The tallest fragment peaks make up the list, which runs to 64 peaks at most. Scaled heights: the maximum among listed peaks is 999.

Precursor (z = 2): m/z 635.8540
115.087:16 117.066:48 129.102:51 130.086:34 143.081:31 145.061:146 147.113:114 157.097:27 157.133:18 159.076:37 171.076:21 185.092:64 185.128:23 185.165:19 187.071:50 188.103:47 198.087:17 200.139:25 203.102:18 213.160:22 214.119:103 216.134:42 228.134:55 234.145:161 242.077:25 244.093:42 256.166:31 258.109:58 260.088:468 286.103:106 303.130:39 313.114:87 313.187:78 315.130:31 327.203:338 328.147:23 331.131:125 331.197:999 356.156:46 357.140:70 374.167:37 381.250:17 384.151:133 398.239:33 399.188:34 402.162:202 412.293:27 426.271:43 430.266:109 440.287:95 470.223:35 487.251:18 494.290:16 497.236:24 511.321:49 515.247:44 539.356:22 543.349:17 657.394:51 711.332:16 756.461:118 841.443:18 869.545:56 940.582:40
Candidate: SGDAAIVNLVPSK (confidence 99%)
Formula: C55H95N15O19
Calculated mass: 1269.6929 Da
Mass error: +0.5 ppm
Bonds covered: 11 of 12
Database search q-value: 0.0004
Neutral mass: 1269.693 Da
Residues whose order the peaks leave open: S1-G2
Ions assigned:
int(AA-CO)	115.087
a2	117.066
y1-H2O	129.102
y1-NH3	130.086
int(AA)	143.081
b2	145.061
y1	147.113
int(PS-CO)	157.097
int(AI-CO)	157.133
int(DA-CO)	159.076
int(PS)	185.092
int(AI)	185.128
int(IV-CO)	185.165
int(DA)	187.071
int(NL-CO)	200.139
int(IV)	213.160
int(VN)	214.119
y2-H2O	216.134
int(NL)	228.134
y2	234.145
b3-H2O	242.077
int(GDA)	244.093
int(AAI)	256.166
int(DAA)	258.109
b3	260.088
b4-H2O	313.114
y3-H2O	313.187
int(GDAA)	315.130
int(IVN)	327.203
y3	331.197
a5	374.167
b5-H2O	384.151
int(AIVN)	398.239
b5	402.162
y8-H2O++	426.271
y4	430.266
int(IVNL)	440.287
a6	487.251
b6-H2O	497.236
b6	515.247
y5	543.349
y6	657.394
b8-NH3	711.332
y7	756.461
b9	841.443
y8	869.545
y9	940.582

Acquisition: The study covers Spodoptera frugiperda and Trichoplusia ni. Conditions of this sample: strain: Sf21; material: cells; extract: tryptic peptides, high pH reversed-phase prefractionated; method: MaxQuant Andromeda peak list, HCD FTMS. Protease: trypsin. Multiply charged fragments may be listed at their singly charged m/z, since the data were charge-deconvoluted.